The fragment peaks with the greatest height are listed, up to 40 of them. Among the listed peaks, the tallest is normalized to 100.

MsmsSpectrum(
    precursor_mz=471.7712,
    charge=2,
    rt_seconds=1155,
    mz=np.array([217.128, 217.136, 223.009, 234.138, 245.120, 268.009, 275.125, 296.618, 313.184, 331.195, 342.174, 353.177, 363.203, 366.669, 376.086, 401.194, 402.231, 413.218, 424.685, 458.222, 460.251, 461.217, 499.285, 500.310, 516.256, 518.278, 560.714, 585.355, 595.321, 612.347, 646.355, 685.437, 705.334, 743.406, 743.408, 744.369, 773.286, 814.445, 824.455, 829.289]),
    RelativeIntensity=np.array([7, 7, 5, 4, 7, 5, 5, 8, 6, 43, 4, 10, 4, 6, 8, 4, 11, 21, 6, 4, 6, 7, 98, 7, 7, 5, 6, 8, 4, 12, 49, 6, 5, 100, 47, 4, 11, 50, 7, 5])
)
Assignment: KAPFPAPSK (99%)
PTMs: none | Elemental formula: C45H71N11O11 | Theoretical neutral mass: 941.5335 Da | Precursor mass error: -5.9 ppm | Explained intensity: 58% | Bonds covered: 6 of 8 | Protein: Peptidase, M16 family (CCNA_02721, A0A0H3CCX1) | Residues whose order the peaks leave open: P7-K9
Assignments: y(5) at 499.285, y(8) at 814.445, y(6) at 646.355, y(7) at 743.408, y(3) at 331.195, int(APFP) at 413.218, b(6) at 612.347, y(4) at 402.231, int(PAPS) at 353.177, y(3)-H2O at 313.184, y(7)-H2O++ at 363.203, b(6)-NH3 at 595.321

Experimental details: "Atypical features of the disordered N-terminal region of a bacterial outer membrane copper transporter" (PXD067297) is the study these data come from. The sample originates from Caulobacter vibrioides NA1000. Experimental condition: strain: NA1000; medium: PYE. enzyme=trypsin. The experiment used timsTOF Pro as its mass spectrometer.